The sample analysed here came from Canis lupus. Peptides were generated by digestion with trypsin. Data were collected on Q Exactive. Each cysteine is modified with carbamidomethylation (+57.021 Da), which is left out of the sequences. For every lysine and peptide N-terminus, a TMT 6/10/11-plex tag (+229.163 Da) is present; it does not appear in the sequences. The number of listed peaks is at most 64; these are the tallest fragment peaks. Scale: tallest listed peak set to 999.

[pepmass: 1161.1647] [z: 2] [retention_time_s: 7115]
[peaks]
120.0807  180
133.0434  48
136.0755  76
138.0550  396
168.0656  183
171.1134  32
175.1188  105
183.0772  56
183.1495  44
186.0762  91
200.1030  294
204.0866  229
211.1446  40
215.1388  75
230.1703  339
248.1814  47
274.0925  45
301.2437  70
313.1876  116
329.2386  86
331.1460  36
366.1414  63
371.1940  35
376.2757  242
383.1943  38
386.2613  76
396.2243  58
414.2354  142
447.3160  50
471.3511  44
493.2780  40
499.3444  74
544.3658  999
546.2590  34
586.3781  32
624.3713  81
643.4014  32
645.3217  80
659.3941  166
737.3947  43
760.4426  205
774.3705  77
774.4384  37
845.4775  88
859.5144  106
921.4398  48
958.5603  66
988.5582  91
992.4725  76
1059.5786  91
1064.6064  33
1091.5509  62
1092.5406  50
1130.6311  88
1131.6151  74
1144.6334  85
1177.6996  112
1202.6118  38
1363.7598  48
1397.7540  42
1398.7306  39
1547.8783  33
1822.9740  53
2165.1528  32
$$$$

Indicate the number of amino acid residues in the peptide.
The peptide has 21 residues.

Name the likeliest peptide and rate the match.
VGLSGMAIADITLLSGFSALR, secure, 99%

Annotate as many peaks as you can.
Imm-F 120.0807 | y1+ 175.1188 | whole tag 230.1703 | a1+ 301.2437 | b1+ 329.2386 | b2+ 386.2613 | a3+ 471.3511 | b3+ 499.3444 | b4+ 586.3781 | b5+ 643.4014 | y7+ 737.3947 | b6+ 774.4384 | b7+ 845.4775 | b8+ 958.5603 | y10+ 1064.6064 | b10+ 1144.6334 | y11+ 1177.6996 | y13+ 1363.7598 | y15+ 1547.8783 | y18+ 1822.9740